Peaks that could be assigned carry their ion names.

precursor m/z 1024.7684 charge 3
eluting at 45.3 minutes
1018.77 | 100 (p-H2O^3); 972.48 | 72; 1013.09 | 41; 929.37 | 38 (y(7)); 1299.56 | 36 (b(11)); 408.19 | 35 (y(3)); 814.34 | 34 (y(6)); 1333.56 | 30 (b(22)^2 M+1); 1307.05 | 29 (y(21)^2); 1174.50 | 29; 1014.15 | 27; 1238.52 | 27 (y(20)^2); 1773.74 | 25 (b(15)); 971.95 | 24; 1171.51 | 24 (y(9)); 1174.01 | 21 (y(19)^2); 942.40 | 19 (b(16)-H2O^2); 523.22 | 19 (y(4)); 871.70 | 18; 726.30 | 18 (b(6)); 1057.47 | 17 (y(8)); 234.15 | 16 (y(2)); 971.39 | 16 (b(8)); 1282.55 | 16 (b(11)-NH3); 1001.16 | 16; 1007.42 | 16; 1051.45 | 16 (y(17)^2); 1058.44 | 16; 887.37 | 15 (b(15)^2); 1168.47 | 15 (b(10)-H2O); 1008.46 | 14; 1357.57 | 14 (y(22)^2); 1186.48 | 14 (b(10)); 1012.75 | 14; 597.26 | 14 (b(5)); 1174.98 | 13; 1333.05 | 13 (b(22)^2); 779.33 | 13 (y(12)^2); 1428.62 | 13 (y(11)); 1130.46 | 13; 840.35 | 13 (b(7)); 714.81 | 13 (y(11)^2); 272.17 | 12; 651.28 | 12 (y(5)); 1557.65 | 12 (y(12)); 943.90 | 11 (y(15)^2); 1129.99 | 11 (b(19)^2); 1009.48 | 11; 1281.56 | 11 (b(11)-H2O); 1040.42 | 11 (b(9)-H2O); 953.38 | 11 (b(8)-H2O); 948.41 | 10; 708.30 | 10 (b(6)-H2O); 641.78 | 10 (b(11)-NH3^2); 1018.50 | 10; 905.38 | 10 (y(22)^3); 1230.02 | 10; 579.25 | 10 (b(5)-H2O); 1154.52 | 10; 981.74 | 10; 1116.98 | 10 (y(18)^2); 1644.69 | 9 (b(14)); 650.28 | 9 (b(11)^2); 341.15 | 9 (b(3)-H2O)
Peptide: ETQTHENMSQLSEEEQNKDYQDC(+71.04)SK
Match probability: 0.90
Next best: none in contention
PTMs: propionamide on C23
Error: +3.7 ppm
Matched intensity: 68%
Backbone bonds with an ion: 19 of 24
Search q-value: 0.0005
Species: Homo sapiens
Measured neutral mass: 3071.283 Da
Residues the ladder does not order: E1-Q3, S9-Q10, S12-E13, S24-K25

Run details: Organism: Homo sapiens. The sample: material: cells; extract: anti-Flag immunoprecipitation. The protease here was trypsin. Measured on Q Exactive HF (HCD).